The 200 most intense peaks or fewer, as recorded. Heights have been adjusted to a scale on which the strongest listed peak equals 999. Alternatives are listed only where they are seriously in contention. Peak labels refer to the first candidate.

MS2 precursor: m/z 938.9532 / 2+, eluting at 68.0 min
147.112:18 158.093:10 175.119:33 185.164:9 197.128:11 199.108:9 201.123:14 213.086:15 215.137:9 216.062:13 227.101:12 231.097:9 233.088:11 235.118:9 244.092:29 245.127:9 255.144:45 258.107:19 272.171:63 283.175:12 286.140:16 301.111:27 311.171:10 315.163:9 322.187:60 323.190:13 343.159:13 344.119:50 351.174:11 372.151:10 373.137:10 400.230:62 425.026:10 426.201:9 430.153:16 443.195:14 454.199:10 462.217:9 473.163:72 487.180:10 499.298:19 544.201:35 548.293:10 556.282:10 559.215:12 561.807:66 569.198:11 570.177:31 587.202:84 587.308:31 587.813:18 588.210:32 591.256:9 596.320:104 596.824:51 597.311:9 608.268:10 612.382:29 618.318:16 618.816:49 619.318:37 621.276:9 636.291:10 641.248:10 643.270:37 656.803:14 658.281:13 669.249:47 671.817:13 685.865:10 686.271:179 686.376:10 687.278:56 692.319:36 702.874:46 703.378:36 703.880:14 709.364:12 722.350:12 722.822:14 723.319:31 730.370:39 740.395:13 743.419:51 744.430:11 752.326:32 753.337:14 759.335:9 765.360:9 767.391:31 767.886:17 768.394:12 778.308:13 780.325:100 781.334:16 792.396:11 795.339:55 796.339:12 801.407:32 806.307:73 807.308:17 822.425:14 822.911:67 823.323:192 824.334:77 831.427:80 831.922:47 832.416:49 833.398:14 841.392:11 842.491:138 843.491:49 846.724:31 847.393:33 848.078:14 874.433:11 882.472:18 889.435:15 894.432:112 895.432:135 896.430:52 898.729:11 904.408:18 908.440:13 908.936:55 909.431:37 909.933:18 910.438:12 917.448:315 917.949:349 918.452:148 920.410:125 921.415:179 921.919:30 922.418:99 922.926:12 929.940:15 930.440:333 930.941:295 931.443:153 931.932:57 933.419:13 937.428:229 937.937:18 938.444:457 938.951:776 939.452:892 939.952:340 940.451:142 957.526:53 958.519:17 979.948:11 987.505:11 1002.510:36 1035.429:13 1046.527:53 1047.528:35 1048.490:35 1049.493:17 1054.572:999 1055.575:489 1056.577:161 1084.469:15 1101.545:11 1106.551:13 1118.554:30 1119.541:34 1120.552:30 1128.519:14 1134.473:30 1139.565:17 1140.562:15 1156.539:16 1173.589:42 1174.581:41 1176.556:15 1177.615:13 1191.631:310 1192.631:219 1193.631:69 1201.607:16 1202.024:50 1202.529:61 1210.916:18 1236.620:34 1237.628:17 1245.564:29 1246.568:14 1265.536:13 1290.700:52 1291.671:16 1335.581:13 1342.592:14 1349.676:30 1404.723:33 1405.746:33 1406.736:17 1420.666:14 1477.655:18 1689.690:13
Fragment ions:
mz,ion
175.119,y1 +R
272.171,y2 +P
400.230,y3 +Q
499.298,y4 +V
612.382,y5 +L
743.419,y6 +M
842.491,y7 +V
957.526,y8 +D
1054.572,y9 +P
1191.631,y10 +H
596.320,y10++
1290.700,y11 +V
1404.723,y12 +N
702.874,y12++
767.391,y13++ +E
831.427,y14++ +Q
216.062,b2 +[+43.0058]-GD
344.119,b3 +Q
473.163,b4 +E
587.202,b5 +N
686.271,b6 +V
823.323,b7 +H
1035.429,b9 +PD
1134.473,b10 +V
1265.536,b11 +M
1477.655,b13 +LV
158.093,y1-NH3
255.144,y2-NH3
587.308,y10-H2O++
822.425,y14-H2O++
822.911,y14-NH3++
569.198,b5-H2O
570.177,b5-NH3
669.249,b6-NH3
806.307,b7-NH3
658.281,a6
795.339,a7
929.940,parent-H2O++
930.440,parent-NH3++
938.951,parent++
213.086,int PD
235.118,int HP
244.092,int DQ
258.107,int QE
343.159,int ENV
351.174,int NVH
372.151,int QEN
373.137,int DQE
443.195,int PDVM
487.180,int DQEN
556.282,int PDVML
587.813,y10-H2O++ isotope
588.210,b5 isotope
596.824,y10++ isotope
687.278,b6 isotope
703.378,y12++ isotope
703.880,y12++ 2nd isotope
767.886,y13++ isotope
768.394,y13++ 2nd isotope
796.339,a7 isotope
807.308,b7-NH3 isotope
824.334,b7 isotope
831.922,y14++ isotope
843.491,y7 isotope
930.941,parent-NH3++ isotope
931.443,parent-NH3++ 2nd isotope
939.452,parent++ isotope
939.952,parent++ 2nd isotope
940.451,parent++ 3rd isotope
1055.575,y9 isotope
1056.577,y9 2nd isotope
1192.631,y10 isotope
1193.631,y10 2nd isotope
Top hit: [+43.0058]-GDQENVHPDVMLVQPR
Reliability: firm
Other candidates: none
Mods: carbamylation on the N-terminus | Chemical formula: C78H125N25O27S | Calculated mass: 1875.8897 Da | Precursor error: +1.1 ppm | Backbone bonds with an ion: 14 of 15 | Taxon: Homo sapiens | Precursor neutral mass: 1875.892 Da

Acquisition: The biological material was derived from Homo sapiens. Proteolysis: trypsin. Dissociation method: HCD.